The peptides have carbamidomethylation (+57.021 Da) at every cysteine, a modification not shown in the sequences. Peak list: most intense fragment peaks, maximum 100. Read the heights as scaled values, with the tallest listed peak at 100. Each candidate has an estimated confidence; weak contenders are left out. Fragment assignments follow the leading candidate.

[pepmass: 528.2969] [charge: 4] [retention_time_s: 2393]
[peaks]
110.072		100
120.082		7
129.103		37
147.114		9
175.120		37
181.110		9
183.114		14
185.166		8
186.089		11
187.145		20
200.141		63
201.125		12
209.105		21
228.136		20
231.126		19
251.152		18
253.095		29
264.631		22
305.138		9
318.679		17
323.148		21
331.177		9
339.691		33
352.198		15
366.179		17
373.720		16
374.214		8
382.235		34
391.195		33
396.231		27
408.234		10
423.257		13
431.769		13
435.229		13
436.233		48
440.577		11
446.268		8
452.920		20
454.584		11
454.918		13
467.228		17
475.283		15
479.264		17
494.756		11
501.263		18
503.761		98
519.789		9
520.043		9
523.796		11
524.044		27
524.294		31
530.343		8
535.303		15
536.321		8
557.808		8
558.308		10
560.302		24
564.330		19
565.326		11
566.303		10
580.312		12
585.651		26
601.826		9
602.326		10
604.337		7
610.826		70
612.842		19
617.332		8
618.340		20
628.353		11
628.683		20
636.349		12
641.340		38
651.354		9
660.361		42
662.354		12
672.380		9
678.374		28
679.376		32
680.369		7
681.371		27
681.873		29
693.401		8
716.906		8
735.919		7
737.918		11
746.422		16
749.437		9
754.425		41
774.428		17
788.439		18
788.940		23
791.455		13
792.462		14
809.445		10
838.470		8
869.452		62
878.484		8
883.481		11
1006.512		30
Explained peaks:
y1+ +R: 175.120
y3+ +TD: 391.195
y4++ +H: 264.631
y5+ +I: 641.340
y6+ +L: 754.425
y7+ +D: 869.452
y7++: 435.229
y8+ +H: 1006.512
y8++: 503.761
y9++ +L: 560.302
y10++ +T: 610.826
y11++ +V: 660.361
y11+++: 440.577
y12++ +I: 716.906
y14++ +AN: 809.445
y15+++ +H: 585.651
y16+++ +K: 628.353
b2+ +NL: 228.136
b5+ +KHA: 564.330
b6+ +N: 678.374
b6++: 339.691
b7+ +I: 791.455
b7++: 396.231
b12+++: 452.920
y8-H2O++: 494.756
y10-H2O++: 601.826
y11-H2O++: 651.354
b4-H2O+: 475.283
b6-NH3++: 331.177
b7-NH3+: 774.428
a2+: 200.141
parent-H2O++++: 523.796
parent-NH3++++: 524.044
int(HA-CO): 181.110
int(VT-H2O): 183.114
int(AN): 186.089
int(VT): 201.125
int(HA): 209.105
int(LH): 251.152
int(HD): 253.095
int(HAN): 323.148
int(TLH): 352.198
int(LHD): 366.179
int(HANI): 436.233
int(TLHD): 467.228
int(LHDL): 479.264
Imm-H: 110.072
parent-NH3++++ 13C: 524.294
y10-H2O++ 13C: 602.326
y16+++ 13C: 628.683
Candidate: NLKHANIVTLHDLIHTDR, 99%
Molecular formula: C92H152N30O27
Calculated mass: 2109.1443 Da
Error: +6.7 ppm
Matched intensity: 66%
Precursor neutral mass: 2109.158 Da
Order not shown by the fragments: N1-L2, T16-D17

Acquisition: organism=Homo sapiens. Digested with trypsin. The method of fragmentation was HCD.